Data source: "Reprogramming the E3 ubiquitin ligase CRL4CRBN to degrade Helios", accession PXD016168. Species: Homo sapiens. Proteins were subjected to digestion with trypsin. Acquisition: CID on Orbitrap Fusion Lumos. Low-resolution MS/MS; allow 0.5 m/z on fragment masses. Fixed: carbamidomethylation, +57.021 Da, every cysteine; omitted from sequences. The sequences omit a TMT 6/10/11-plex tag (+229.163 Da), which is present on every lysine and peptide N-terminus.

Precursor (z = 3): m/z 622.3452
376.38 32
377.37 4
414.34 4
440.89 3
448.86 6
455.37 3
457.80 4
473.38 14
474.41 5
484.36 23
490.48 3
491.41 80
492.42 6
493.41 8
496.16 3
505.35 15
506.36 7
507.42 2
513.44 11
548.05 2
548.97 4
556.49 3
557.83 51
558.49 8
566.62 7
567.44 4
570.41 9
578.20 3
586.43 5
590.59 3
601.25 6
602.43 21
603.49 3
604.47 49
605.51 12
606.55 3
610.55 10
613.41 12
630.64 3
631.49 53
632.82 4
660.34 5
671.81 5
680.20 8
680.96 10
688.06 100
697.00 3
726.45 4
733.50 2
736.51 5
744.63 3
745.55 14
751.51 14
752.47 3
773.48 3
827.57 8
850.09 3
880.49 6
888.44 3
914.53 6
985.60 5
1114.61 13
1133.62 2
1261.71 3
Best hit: PQFPGASAEFIDK
Reliability: 99%
Modified residues: only the fixed ones; Formula: C81[13C]8H135N17[15N]2O24; Mass error: +0.1 ppm; Bond coverage: 9 of 12; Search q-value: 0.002; Protein match: 2-oxoisovalerate dehydrogenase subunit alpha, mitochondrial (BCKDHA, P12694); Protein's organism: Homo sapiens; Measured neutral mass: 1864.014 Da
Identified fragments:
376.38,y1
491.41,y2
604.47,y3
751.51,y4
880.49,y5
440.89,y5++
455.37,b2
602.43,b3
827.57,b6
414.34,b6++
914.53,b7
457.80,b7++
985.60,b8
493.41,b8++
1114.61,b9
557.83,b9++
1261.71,b10
631.49,b10++
688.06,b11++
745.55,b12++
473.38,y2-H2O
586.43,y3-H2O
733.50,y4-H2O
448.86,b7-H2O++
484.36,b8-H2O++
377.37,y1 13C
492.42,y2 13C
603.49,b3 13C
605.51,y3 13C
752.47,y4 13C